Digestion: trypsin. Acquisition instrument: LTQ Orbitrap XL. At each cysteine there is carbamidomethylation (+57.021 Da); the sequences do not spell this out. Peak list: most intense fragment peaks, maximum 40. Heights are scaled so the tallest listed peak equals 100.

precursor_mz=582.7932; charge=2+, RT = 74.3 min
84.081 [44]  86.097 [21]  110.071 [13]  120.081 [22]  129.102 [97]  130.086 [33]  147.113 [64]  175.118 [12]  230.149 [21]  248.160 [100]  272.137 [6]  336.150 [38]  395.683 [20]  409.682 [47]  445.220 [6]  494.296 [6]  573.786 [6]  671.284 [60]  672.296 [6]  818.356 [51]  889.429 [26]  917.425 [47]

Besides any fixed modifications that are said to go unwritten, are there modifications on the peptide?
No, nothing to report.

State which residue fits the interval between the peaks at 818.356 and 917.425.
Spacing 99.069 -> valine (V), residue mass 99.068.

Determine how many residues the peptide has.
9 residues in total.

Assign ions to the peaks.
y1 +K at 147.113, y2 +T at 248.160, y4 +FV at 494.296, b2 +RD at 272.137, b5 +HFD at 671.284, b5^2 at 336.150, b6 +F at 818.356, b6^2 at 409.682, b7 +V at 917.425, y1-18 at 129.102, y1-17 at 130.086, y2-18 at 230.149, a7 at 889.429, p-18^2 at 573.786, imm. K-17 at 84.081, imm. H at 110.071, imm. F at 120.081

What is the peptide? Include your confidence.
  RDHFDFVTK (confidence 99%)

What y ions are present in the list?
y1, y2 and y4.